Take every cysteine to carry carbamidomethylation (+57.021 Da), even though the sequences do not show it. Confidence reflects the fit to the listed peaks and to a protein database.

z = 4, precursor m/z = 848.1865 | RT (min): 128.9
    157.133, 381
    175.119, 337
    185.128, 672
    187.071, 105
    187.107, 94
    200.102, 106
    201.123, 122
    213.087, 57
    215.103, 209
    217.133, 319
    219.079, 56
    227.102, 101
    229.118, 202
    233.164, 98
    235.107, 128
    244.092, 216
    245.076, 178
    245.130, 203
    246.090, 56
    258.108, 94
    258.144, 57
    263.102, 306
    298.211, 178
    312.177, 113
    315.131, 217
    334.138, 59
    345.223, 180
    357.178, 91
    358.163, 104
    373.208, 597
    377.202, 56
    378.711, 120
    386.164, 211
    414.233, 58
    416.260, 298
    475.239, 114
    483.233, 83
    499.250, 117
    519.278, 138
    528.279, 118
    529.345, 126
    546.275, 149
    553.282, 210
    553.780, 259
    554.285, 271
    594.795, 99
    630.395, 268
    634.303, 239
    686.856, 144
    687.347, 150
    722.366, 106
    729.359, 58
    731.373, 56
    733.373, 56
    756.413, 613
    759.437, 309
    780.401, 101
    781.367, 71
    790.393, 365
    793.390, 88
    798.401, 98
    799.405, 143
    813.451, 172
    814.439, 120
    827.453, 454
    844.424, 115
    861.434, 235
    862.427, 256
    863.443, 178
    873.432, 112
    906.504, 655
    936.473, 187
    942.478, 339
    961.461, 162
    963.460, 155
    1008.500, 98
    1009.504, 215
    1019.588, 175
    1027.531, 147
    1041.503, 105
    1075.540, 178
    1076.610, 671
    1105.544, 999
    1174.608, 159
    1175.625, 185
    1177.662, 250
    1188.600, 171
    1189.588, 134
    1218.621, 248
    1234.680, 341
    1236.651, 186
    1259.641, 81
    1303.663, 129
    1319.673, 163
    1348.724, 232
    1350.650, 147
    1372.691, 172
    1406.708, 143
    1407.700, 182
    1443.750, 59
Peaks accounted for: 175.119 is y1 +R | 312.177 is y2 +H | 475.239 is y3 +Y | 546.275 is y4 +A | 756.413 is y6 +PL | 378.711 is y6²⁺ | 827.453 is y7 +A | 414.233 is y7²⁺ | 942.478 is y8 +D | 1105.544 is y9 +Y | 553.282 is y9²⁺ | 1218.621 is y10 +I | 1319.673 is y11 +T | 1406.708 is y12 +S | 1009.504 is y18²⁺ | 185.128 is b2 +LA | 298.211 is b3 +L | 1372.691 is b12 | 686.856 is b12²⁺ | 814.439 is b15²⁺ +IAA | 873.432 is y15-NH3²⁺ | 1027.531 is b19-NH3²⁺ | 157.133 is a2 | 315.131 is internal-AQD | 357.178 is internal-QDL | 386.164 is internal-AAQD | 553.780 is y9²⁺ 13C | 554.285 is y9²⁺ 13C2 | 1407.700 is y12 13C
Best candidate: LALFCNVRPDSVIAAQDLSTIYDAPLAYHR (99%)
Molecular formula: C152H237N41O45S
Monoisotopic mass: 3388.7238 Da
Precursor error: -2.0 ppm
Matched intensity: 38%
Source protein: CTP synthase (pyrG, Q5LTV0)
Position in protein: 223-252
Species: Ruegeria pomeroyi
Residues whose order the peaks leave open: L1-A2, F4-V12, I13-A15, Q16-L18, P25-L26

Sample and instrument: Species listed for the study: Alteromonas macleodii and Ruegeria pomeroyi DSS-3. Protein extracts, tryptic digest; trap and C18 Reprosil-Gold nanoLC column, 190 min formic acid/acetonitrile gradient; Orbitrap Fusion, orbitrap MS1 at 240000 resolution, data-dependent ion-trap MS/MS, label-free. Conditions of this sample: strain: DSS-3; material: cells; medium: acetate. The proteins underwent trypsin digestion. These spectra were measured on Orbitrap Fusion.